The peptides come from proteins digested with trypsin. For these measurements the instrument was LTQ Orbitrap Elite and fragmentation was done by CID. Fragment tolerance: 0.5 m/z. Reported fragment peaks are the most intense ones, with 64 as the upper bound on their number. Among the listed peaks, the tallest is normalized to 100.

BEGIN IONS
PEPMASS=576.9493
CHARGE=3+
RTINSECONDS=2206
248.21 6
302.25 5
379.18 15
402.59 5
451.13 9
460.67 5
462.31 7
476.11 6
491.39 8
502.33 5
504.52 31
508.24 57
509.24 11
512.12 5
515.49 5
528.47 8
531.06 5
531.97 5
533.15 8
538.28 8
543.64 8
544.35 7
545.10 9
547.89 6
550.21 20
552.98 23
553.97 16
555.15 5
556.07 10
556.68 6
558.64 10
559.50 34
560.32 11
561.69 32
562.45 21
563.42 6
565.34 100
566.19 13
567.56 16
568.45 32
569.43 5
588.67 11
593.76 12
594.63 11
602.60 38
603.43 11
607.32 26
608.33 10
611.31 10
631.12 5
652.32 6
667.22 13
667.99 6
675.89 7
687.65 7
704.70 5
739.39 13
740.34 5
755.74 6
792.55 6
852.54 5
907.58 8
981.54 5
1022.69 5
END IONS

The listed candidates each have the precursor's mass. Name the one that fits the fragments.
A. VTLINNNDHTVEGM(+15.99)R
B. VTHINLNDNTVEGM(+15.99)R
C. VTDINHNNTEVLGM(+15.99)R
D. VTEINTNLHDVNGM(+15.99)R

Candidate B, VTHINLNDNTVEGM(+15.99)R. Compare the matched b and y ions: 8 for A, 11 for B, 6 for C and 6 for D.

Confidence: very high, 99%
Assigned peaks: y3 +GM(+15.99)R 379.18 | y4 +E 508.24 | y5 +V 607.32 | b4 451.13 | b5 +N 565.34 | b7 +LN 792.55 | b8 +D 907.58 | b10^2 +NT 561.69 | b11^2 +V 611.31 | b12^2 +E 675.89 | b10-18^2 552.98 | b11-18^2 602.60 | y4 13C 509.24 | b5 13C 566.19 | y5 13C 608.33